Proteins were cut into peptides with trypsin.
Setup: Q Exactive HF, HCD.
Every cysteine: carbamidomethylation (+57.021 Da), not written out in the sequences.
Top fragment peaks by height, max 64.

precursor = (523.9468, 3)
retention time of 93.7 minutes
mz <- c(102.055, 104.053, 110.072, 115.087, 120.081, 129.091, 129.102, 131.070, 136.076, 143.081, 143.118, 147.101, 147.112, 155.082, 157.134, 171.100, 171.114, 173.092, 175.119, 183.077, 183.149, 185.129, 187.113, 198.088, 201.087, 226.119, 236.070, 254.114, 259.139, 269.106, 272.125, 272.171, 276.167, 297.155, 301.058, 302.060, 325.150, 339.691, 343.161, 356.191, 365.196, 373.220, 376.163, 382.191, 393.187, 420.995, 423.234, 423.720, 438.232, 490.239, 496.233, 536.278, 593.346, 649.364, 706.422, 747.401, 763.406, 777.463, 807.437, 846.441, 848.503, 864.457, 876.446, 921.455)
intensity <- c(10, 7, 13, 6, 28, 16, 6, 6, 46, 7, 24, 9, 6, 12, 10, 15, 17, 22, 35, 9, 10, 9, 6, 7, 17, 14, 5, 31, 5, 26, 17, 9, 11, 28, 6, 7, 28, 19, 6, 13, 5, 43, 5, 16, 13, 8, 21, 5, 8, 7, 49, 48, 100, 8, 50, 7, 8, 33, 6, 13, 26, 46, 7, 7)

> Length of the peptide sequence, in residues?
Its length is 14 residues.

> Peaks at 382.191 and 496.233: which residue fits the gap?
The step is 114.042; asparagine (N) has residue mass 114.043 and matches it.

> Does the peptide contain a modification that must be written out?
No modifications to list.

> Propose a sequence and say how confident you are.
MHLNPIGTGIYPTR
Confidence in the match: 99%

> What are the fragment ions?
M immonium at 104.053 | H immonium at 110.072 | Y immonium at 136.076 | y1 at 175.119 | y3++ at 187.113 | y2-NH3 at 259.139 | b2 at 269.106 | y2 at 276.167 | y3-NH3 at 356.191 | internal HLN at 365.196 | y3 at 373.220 | b3 at 382.191 | b8-H2O++ at 423.720 | b4 at 496.233 | y4 at 536.278 | y5 at 649.364 | y7 at 807.437 | b9 at 921.455

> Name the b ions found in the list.
b2, b3, b4 and b9.

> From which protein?
Calponin-homology (CH) domain-containing protein (CHLRE_17g704300v5, A0A2K3CP55), residues 2076 to 2089.

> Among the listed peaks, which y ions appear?
y1, y2, y3, y4, y5 and y7.